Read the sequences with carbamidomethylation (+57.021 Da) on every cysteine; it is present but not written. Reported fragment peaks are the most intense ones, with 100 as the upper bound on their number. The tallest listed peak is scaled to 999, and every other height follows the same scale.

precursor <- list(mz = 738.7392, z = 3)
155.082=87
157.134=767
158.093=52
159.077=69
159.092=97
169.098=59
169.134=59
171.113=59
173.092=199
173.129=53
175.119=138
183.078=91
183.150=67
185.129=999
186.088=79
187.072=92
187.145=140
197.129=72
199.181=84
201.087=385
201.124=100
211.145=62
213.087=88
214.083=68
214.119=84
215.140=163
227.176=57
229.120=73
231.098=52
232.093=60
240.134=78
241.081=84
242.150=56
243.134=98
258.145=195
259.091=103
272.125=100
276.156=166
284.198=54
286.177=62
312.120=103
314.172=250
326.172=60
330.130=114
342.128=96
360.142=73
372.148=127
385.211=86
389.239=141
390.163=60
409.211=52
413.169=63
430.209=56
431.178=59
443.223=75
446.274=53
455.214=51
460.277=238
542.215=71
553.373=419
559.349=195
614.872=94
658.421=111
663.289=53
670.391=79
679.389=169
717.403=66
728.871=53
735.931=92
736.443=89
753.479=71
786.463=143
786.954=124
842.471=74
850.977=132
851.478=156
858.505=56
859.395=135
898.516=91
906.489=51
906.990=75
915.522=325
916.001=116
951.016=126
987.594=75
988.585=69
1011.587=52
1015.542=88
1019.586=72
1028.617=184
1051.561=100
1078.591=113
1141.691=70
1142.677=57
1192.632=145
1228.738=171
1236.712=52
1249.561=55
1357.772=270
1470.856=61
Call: LAEAEETIESLNQKVVALEK
Est. probability: 99%
Molecular formula: C96H164N24O35; Cleavages seen: 15 of 19; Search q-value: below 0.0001; Neutral mass: 2213.196 Da; Order taken from the database: L1-A2, N12-K14, E19-K20
Assigned peaks:
157.134 a2
171.113 internal VA
173.092 internal AE-CO
173.129 internal SL-CO
183.078 internal AE-H2O
185.129 b2
187.145 internal TI-CO
197.129 internal TI-H2O
201.087 internal AE
201.124 internal SL
213.087 internal ET-H2O
215.140 internal TI
231.098 internal ET
241.081 internal EE-H2O
243.134 internal IE
258.145 y2-H2O
259.091 internal EE
272.125 internal AEA
276.156 y2
284.198 internal VAL
286.177 a3
312.120 internal EAE-H2O
314.172 b3
330.130 internal EAE
342.128 internal EET-H2O
360.142 internal EET
385.211 b4
389.239 y3
431.178 internal AEET
443.223 internal SLNQ
460.277 y4
559.349 y5
614.872 y11^2
658.421 y6
670.391 y12-H2O^2
679.389 y12^2
735.931 y13^2
786.463 y14^2
842.471 y15-NH3^2
850.977 y15^2
851.478 y15^2 isotope
906.489 y16-H2O^2
906.990 y16-NH3^2
951.016 y17^2
1011.587 y9-NH3
1015.542 y18^2
1028.617 y9
1141.691 y10
1228.738 y11
1357.772 y12
1470.856 y13

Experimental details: Six edible insect species were profiled by nanoflow LC-MS/MS to build homology-based protein databases and detect allergens. The design compares species rather than treatments. Dried whole insects milled to powder; heterogeneous phase digestion with trypsin after TCEP reduction and IAA alkylation; nano-HPLC C18 (short 12 min or long 92 min gradient), Q Exactive DDA top 10. The sample: material: dried whole insect powder. The protease used was trypsin. Mass spectrometer: Q Exactive HF.